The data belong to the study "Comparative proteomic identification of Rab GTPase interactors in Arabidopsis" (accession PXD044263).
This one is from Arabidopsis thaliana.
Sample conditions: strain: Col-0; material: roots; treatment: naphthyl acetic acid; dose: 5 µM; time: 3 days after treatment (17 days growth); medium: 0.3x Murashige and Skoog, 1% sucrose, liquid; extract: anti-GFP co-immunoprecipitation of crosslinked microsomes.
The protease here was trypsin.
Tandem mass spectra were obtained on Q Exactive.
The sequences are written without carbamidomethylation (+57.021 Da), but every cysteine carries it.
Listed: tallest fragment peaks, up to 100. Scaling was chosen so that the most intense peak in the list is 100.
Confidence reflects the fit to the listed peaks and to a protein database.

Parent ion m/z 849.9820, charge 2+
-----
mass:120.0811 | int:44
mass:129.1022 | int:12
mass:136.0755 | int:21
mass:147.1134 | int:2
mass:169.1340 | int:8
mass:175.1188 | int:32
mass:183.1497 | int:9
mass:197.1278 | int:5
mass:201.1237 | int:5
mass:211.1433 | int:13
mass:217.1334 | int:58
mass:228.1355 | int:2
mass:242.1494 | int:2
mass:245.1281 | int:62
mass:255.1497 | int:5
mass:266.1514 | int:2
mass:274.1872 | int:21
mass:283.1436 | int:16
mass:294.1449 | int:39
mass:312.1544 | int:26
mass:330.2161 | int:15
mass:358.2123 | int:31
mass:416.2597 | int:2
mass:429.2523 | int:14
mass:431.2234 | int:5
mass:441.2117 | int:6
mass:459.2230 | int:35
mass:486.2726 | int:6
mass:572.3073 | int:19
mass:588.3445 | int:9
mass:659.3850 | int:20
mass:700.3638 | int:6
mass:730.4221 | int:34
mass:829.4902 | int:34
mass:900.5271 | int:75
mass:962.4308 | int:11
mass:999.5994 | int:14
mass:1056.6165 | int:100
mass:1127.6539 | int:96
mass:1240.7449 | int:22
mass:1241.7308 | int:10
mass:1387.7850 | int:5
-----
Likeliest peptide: [Acetyl]-ATPFIAGVAVAATALAGR
Conf.: firm, 99%
Mods: acetylation on the N-terminus
Elemental formula: C77H127N21O22
Share of listed intensity explained: 83%
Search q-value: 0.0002
Precursor neutral mass: 1697.949 Da
Order not fixed by the main ion series: A1-P3, T13-A14, L15-G17
Interpreted peaks:
| m/z | ion |
|---|---|
| 120.0811 | imm(F) |
| 175.1188 | y1 |
| 217.1334 | PF-CO internal |
| 228.1355 | AGV internal |
| 242.1494 | IAG internal |
| 245.1281 | PF internal |
| 294.1449 | b3-H2O |
| 312.1544 | b3 |
| 358.2123 | PFI internal |
| 416.2597 | y4 |
| 429.2523 | PFIA internal |
| 441.2117 | b4-H2O |
| 459.2230 | b4 |
| 486.2726 | PFIAG internal |
| 572.3073 | b5 |
| 588.3445 | y6 |
| 659.3850 | y7 |
| 700.3638 | b7 |
| 730.4221 | y8 |
| 829.4902 | y9 |
| 900.5271 | y10 |
| 999.5994 | y11 |
| 1056.6165 | y12 |
| 1127.6539 | y13 |
| 1240.7449 | y14 |